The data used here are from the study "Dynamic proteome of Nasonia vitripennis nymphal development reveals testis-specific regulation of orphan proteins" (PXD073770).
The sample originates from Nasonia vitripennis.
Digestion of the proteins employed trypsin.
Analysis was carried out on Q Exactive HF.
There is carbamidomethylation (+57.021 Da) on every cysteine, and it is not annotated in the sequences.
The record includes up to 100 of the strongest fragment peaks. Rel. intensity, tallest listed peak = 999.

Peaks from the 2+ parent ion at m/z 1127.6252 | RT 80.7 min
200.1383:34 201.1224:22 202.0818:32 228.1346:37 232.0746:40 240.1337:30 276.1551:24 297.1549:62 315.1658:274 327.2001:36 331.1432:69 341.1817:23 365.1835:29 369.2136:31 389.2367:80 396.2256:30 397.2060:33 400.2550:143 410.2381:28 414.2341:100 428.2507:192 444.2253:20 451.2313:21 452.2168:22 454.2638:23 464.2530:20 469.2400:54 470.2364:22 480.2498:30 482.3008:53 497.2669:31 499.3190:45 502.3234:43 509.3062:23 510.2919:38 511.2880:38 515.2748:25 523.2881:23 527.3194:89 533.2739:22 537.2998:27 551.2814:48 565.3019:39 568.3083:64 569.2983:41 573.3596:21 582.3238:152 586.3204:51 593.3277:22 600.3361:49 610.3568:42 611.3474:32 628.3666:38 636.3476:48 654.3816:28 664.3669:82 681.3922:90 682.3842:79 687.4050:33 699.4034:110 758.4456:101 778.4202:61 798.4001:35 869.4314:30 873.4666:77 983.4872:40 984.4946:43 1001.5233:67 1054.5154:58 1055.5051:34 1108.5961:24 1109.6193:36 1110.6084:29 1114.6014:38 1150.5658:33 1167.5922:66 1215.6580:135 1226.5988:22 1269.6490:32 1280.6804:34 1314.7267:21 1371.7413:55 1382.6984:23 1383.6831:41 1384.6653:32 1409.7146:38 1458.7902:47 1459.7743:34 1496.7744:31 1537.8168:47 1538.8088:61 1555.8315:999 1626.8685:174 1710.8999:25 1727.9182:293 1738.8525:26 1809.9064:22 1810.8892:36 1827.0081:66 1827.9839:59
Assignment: LSNLVTAPSGVTLQDANAILEK
Conf.: 90%
Also possible: none
Molecular formula: C98H168N26O34
Theoretical neutral mass: 2253.2216 Da
Mass error: +6.3 ppm
Matched intensity: 63%
Backbone bonds with an ion: 19 of 21
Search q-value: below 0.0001
Order not shown by the fragments: L1-S2, E21-K22
Marked peaks: 200.1383 internal NL-CO, 201.1224 b2+, 202.0818 internal SN, 228.1346 internal NL, 276.1551 y2+, 297.1549 b3-H2O+, 315.1658 b3+, 327.2001 internal NLV, 341.1817 internal PSGV, 369.2136 internal VTAP, 389.2367 y3+, 400.2550 a4+, 410.2381 b4-H2O+, 414.2341 internal SNLV, 428.2507 b4+, 502.3234 y4+, 509.3062 b5-H2O+, 510.2919 b5-NH3+, 527.3194 b5+, 573.3596 y5+, 610.3568 b6-H2O+, 628.3666 b6+, 681.3922 b7-H2O+, 687.4050 y6+, 699.4034 b7+, 758.4456 y7+, 778.4202 y15++, 873.4666 y8+, 984.4946 y9-NH3+, 1001.5233 y9+, 1114.6014 y10+, 1215.6580 y11+, 1314.7267 y12+, 1371.7413 y13+, 1458.7902 y14+, 1537.8168 y15-H2O+, 1538.8088 y15-NH3+, 1555.8315 y15+, 1626.8685 y16+, 1710.8999 y17-NH3+, 1727.9182 y17+